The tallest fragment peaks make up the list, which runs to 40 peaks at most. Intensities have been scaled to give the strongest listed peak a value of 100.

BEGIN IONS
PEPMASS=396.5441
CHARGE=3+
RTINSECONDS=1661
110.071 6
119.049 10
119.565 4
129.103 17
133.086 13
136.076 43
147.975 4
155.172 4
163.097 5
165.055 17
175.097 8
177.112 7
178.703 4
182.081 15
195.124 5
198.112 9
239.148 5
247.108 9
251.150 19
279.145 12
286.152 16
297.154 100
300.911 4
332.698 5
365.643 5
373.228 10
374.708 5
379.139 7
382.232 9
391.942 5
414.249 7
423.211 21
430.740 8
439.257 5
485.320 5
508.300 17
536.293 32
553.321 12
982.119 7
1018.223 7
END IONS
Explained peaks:
- y1, 182.081
- b2, 286.152
- b3, 423.211
- b4, 536.293
- b5^2+, 332.698
- b6^2+, 382.232
- b7^2+, 439.257
- b6-H2O^2+, 373.228
- b7-NH3^2+, 430.740
- a4, 508.300
- H immonium, 110.071
- Y immonium, 136.076
Plausible peptides:
  REHLKVNEY, 0.99
PTMs: none | Chemical formula: C52H82N16O16 | Theoretical neutral mass: 1186.6095 Da | Mass error: +0.8 ppm | Cleavages seen: 7 of 8 | Source protein: FERM, ARHGEF and pleckstrin domain-containing protein 2 (FARP2, O94887) | Location: 181-189 | Protein's organism: Homo sapiens | Observed mass: 1186.610 Da

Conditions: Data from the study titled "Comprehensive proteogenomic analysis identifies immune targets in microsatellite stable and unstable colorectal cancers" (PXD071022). Organism: Homo sapiens. Sample preparation did not include digestion with a protease. The mass spectrometer was Orbitrap Ascend.